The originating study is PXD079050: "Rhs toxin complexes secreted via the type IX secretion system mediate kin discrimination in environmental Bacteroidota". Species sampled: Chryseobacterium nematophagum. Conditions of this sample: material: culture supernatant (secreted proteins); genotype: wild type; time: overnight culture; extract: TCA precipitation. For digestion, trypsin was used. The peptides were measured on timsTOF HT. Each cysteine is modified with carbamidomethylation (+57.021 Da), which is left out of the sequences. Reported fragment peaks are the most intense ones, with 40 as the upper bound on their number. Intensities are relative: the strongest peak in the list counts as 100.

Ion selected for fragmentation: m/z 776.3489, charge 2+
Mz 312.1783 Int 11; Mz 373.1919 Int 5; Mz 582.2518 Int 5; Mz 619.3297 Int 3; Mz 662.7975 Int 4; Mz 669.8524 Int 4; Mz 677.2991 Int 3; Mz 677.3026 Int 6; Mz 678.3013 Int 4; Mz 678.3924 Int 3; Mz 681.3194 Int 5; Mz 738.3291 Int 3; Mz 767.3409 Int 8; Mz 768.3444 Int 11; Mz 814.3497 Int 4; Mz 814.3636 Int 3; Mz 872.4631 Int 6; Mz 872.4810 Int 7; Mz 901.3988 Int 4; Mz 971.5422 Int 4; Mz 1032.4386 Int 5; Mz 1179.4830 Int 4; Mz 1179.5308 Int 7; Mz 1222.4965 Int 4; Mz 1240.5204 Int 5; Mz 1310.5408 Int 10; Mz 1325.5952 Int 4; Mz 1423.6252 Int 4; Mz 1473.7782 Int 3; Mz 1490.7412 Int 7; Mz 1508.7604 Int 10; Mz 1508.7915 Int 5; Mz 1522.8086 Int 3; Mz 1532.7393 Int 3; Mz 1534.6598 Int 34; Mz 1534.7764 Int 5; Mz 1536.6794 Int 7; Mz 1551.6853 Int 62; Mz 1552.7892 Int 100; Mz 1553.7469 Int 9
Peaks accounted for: 312.1783 y2 +HR | 677.2991 y5 +SYD | 814.3636 y6 +H | 901.3988 y7 +S | 1032.4386 y8 +M | 1179.4830 y9 +F | 1310.5408 y10 +M | 1423.6252 y11 +L | 373.1919 b3 +QLM | 738.3291 b6 +FMS | 1240.5204 b10 | 1222.4965 b10-H2O | 767.3409 parent-H2O 2+ | 1551.6853 parent
Proposed peptides:
1. QLMFMSHSYDHR [confident]
Calculated mass: 1550.6759 Da
Backbone bonds with an ion: 8 of 11
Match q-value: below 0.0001
Order taken from the database: S8-D10, H11-R12